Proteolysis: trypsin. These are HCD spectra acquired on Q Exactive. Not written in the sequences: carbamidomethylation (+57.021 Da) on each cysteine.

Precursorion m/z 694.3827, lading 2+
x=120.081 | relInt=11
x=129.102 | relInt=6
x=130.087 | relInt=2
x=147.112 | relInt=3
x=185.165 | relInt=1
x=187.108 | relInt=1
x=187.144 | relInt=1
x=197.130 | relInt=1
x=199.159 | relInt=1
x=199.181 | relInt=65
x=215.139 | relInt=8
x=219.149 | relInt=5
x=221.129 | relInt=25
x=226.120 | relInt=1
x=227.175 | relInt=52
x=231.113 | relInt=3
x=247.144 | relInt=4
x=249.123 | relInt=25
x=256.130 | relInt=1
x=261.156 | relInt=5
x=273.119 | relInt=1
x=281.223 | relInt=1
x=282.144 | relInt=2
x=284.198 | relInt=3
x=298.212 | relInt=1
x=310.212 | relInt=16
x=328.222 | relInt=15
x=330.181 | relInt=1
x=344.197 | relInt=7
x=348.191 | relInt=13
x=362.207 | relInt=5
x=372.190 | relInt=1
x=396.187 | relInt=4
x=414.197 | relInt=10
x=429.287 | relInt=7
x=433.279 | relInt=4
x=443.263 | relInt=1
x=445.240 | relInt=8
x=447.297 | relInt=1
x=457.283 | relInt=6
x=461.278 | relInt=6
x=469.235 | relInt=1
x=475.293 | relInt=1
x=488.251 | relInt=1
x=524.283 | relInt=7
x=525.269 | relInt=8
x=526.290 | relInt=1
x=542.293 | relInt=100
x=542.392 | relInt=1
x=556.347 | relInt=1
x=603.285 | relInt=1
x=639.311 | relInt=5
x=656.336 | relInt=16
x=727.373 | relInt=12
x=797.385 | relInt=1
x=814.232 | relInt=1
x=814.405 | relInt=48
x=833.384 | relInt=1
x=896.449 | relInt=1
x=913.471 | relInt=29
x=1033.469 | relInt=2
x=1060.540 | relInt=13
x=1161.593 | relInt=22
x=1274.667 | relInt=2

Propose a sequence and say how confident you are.
ILTFVSANPPSNK - high

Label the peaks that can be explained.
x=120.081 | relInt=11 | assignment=imm(F)
x=129.102 | relInt=6 | assignment=y1-H2O
x=130.087 | relInt=2 | assignment=y1-NH3
x=147.112 | relInt=3 | assignment=y1
x=185.165 | relInt=1 | assignment=n/a
x=187.108 | relInt=1 | assignment=internal-VS
x=187.144 | relInt=1 | assignment=internal-LT-CO
x=197.130 | relInt=1 | assignment=internal-LT-H2O
x=199.159 | relInt=1 | assignment=n/a
x=199.181 | relInt=65 | assignment=a2
x=215.139 | relInt=8 | assignment=internal-LT
x=219.149 | relInt=5 | assignment=internal-FV-CO
x=221.129 | relInt=25 | assignment=internal-TF-CO
x=226.120 | relInt=1 | assignment=n/a
x=227.175 | relInt=52 | assignment=b2
x=231.113 | relInt=3 | assignment=internal-TF-H2O
x=247.144 | relInt=4 | assignment=internal-FV
x=249.123 | relInt=25 | assignment=internal-TF
x=256.130 | relInt=1 | assignment=n/a
x=261.156 | relInt=5 | assignment=y2
x=273.119 | relInt=1 | assignment=internal-SAN
x=281.223 | relInt=1 | assignment=n/a
x=282.144 | relInt=2 | assignment=internal-PPS
x=284.198 | relInt=3 | assignment=n/a
x=298.212 | relInt=1 | assignment=n/a
x=310.212 | relInt=16 | assignment=b3-H2O
x=328.222 | relInt=15 | assignment=b3
x=330.181 | relInt=1 | assignment=y3-H2O
x=344.197 | relInt=7 | assignment=internal-LTF-H2O
x=348.191 | relInt=13 | assignment=y3
x=362.207 | relInt=5 | assignment=internal-LTF
x=372.190 | relInt=1 | assignment=internal-VSAN
x=396.187 | relInt=4 | assignment=internal-NPPS
x=414.197 | relInt=10 | assignment=n/a
x=429.287 | relInt=7 | assignment=n/a
x=433.279 | relInt=4 | assignment=n/a
x=443.263 | relInt=1 | assignment=n/a
x=445.240 | relInt=8 | assignment=y4
x=447.297 | relInt=1 | assignment=a4
x=457.283 | relInt=6 | assignment=b4-H2O
x=461.278 | relInt=6 | assignment=internal-LTFV
x=469.235 | relInt=1 | assignment=n/a
x=475.293 | relInt=1 | assignment=b4
x=488.251 | relInt=1 | assignment=n/a
x=524.283 | relInt=7 | assignment=y5-H2O
x=525.269 | relInt=8 | assignment=y5-NH3
x=526.290 | relInt=1 | assignment=n/a
x=542.293 | relInt=100 | assignment=y5
x=542.392 | relInt=1 | assignment=n/a
x=556.347 | relInt=1 | assignment=b5-H2O
x=603.285 | relInt=1 | assignment=n/a
x=639.311 | relInt=5 | assignment=y6-NH3
x=656.336 | relInt=16 | assignment=y6
x=727.373 | relInt=12 | assignment=y7
x=797.385 | relInt=1 | assignment=y8-NH3
x=814.232 | relInt=1 | assignment=n/a
x=814.405 | relInt=48 | assignment=y8
x=833.384 | relInt=1 | assignment=n/a
x=896.449 | relInt=1 | assignment=y9-NH3
x=913.471 | relInt=29 | assignment=y9
x=1033.469 | relInt=2 | assignment=n/a
x=1060.540 | relInt=13 | assignment=y10
x=1161.593 | relInt=22 | assignment=y11
x=1274.667 | relInt=2 | assignment=y12

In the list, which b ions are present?
b2, b3 and b4.

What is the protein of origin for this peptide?
ATP synthase complex subunit 8 (ATP8, Q27GW4), residues 28 to 40.